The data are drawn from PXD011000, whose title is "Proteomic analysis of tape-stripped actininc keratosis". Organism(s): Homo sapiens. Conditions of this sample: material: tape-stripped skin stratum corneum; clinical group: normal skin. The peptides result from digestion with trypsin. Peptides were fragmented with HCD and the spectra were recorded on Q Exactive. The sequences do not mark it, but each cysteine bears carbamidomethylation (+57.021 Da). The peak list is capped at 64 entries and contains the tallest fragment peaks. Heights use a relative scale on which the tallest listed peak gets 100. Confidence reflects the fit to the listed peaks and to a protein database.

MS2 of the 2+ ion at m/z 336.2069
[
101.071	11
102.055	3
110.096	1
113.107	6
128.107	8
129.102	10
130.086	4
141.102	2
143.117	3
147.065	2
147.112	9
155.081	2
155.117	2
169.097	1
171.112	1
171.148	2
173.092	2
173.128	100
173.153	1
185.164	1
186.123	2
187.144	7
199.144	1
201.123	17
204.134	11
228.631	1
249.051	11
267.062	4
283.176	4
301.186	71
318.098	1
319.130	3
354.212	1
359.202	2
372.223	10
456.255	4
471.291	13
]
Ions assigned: 173.128 a2; 301.186 y3; 201.123 b2; 471.291 y5; 204.134 y2; 129.102 y1-H2O; 372.223 y4; 147.112 y1; 283.176 y3-H2O; 130.086 y1-NH3; 143.117 internal VA-CO; 155.081 internal PG; 186.123 y2-H2O; 171.148 internal VV-CO; 141.102 internal AP-CO; 171.112 internal VA; 169.097 internal AP; 199.144 internal VV; 354.212 y4-H2O
Plausible peptides:
#1 TVVAPGK (0.99)
Modifications: none
Monoisotopic mass: 670.4014 Da
Precursor mass error: -3.2 ppm
Intensity explained: 79%
Bond coverage: 5 of 6
Order not fixed by the main ion series: T1-V2